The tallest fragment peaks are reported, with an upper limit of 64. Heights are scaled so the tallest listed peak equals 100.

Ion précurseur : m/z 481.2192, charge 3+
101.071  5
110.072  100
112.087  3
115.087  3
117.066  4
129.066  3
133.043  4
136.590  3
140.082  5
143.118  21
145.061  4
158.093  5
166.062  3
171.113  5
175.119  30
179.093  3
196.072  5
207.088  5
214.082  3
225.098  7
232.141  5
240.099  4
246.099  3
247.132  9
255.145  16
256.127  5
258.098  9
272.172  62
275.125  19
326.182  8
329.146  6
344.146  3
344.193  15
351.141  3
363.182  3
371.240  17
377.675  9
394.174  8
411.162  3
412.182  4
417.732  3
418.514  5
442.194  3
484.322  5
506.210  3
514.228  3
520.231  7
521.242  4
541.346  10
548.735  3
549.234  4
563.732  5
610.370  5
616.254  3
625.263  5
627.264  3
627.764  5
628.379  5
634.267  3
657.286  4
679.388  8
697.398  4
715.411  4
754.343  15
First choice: AVQQTC(cam)PHC(cam)QGR, probability 99%
Mods: carbamidomethylation on C6 and carbamidomethylation on C9
Precursor error: +0.5 ppm
Explained intensity: 44%
Bond coverage: 6 of 11
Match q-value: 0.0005
Order not shown by the fragments: A1-V2, Q3-C6, C9-Q10
Assigned peaks: imm Q 101.071, imm H 110.072, imm R-NH3 112.087, imm C(cam) 133.043, a2 143.118, y1-NH3 158.093, b2 171.113, y1 175.119, y2 232.141, y5++ 329.146, y6++ 377.675, y4 520.231, y9-NH3++ 563.732, b11-H2O++ 625.263, y10-H2O++ 627.264, y10-NH3++ 627.764, b11++ 634.267, y5 657.286, y6 754.343

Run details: enzyme=trypsin. Spectra were recorded on Q Exactive HF using HCD fragmentation.